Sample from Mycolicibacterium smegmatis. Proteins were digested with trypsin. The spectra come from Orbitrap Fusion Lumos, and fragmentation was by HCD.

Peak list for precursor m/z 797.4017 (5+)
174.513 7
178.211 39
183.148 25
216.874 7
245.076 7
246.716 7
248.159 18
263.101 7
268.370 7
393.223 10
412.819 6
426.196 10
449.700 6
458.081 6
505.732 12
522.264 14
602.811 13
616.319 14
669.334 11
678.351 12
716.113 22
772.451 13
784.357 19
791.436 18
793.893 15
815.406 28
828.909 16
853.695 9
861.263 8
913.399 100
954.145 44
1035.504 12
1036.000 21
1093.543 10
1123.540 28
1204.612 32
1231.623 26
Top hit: HAAIEFDEPIPSATALHLPLDDPQEAPDGYPIKADTK (confidence 90%)
Mods: none
Formula: C179H272N44O59
Precursor mass error: +2.1 ppm
Intensity explained: 61%
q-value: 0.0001
Source protein: LGFP repeat protein (MSMEG_2739, A0QVY4)
Residues: 739-775
Species: Mycolicibacterium smegmatis
Order taken from the database: H1-I4, P11-L18, P19-D22, P23-A26, P27-Y30, P31-D35, T36-K37
Fragment assignments:
- y(2), 248.159
- y(7), 772.451
- y(11), 1204.612
- y(11) 2+, 602.811
- y(15) 2+, 815.406
- y(19) 2+, 1035.504
- y(27) 3+, 954.145
- b(4), 393.223
- b(5), 522.264
- b(6), 669.334
- b(7), 784.357
- b(8), 913.399
- b(9) 2+, 505.732
- b(10), 1123.540
- internal-DE, 245.076
- internal-FD, 263.101
- internal-PQEA, 426.196
- y(19) 2+ iso1, 1036.000